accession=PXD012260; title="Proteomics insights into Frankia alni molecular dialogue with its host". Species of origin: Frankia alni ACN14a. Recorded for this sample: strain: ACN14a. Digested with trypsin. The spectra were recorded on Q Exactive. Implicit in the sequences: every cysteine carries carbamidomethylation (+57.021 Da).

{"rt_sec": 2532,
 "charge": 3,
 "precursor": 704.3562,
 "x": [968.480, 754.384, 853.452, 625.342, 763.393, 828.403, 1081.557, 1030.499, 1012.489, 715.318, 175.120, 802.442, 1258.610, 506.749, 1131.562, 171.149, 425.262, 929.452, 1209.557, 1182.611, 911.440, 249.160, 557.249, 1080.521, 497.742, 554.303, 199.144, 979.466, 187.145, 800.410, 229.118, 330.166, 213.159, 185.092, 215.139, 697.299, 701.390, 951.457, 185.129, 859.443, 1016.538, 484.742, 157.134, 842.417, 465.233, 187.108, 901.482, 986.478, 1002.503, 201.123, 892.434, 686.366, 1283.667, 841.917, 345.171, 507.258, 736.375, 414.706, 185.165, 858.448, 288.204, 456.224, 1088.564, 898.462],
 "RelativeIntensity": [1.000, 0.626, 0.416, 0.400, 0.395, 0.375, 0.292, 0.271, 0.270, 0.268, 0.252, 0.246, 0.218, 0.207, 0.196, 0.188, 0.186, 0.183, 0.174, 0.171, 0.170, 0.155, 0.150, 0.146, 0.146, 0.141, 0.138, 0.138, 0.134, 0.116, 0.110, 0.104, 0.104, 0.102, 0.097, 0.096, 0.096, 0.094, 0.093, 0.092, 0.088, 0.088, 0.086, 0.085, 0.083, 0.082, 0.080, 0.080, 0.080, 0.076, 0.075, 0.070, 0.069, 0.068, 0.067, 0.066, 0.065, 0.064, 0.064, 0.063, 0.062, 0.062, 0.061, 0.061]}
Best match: GMRPDGTLTTIDVEAEHLR
Conf.: 99%
Elemental formula: C88H147N27O31S
Explained intensity: 66%
Cleavages seen: 14 of 18
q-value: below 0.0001
From protein: Methyltransferase (O-methyltransferase) (FRAAL6092, Q0RCV8)
Organism: Frankia alni
Precursor neutral mass: 2110.047 Da
Order not fixed by the main ion series: G1-R3, P4-D5, G6-T7
Peaks accounted for:
m/z 175.120: y1
m/z 288.204: y2
m/z 425.262: y3
m/z 554.303: y4
m/z 625.342: y5
m/z 754.384: y6
m/z 853.452: y7
m/z 968.480: y8
m/z 484.742: y8^2
m/z 1081.557: y9
m/z 1182.611: y10
m/z 1283.667: y11
m/z 345.171: b3
m/z 557.249: b5
m/z 715.318: b7
m/z 828.403: b8
m/z 414.706: b8^2
m/z 929.452: b9
m/z 465.233: b9^2
m/z 1030.499: b10
m/z 1258.610: b12
m/z 736.375: y6-H2O
m/z 951.457: y8-NH3
m/z 911.440: b9-H2O
m/z 456.224: b9-H2O^2
m/z 1012.489: b10-H2O
m/z 506.749: b10-H2O^2
m/z 800.410: a8
m/z 1002.503: a10
m/z 187.145: int TL-CO
m/z 201.123: int ID-CO
m/z 215.139: int TL
m/z 229.118: int ID
m/z 330.166: int TID
Likely co-fragmented peptide: LYDDVTGQELVR, charge 2, m/z 704.36; its peaks: y6 701.390, y7 802.442, y9 1016.538, y10 1131.562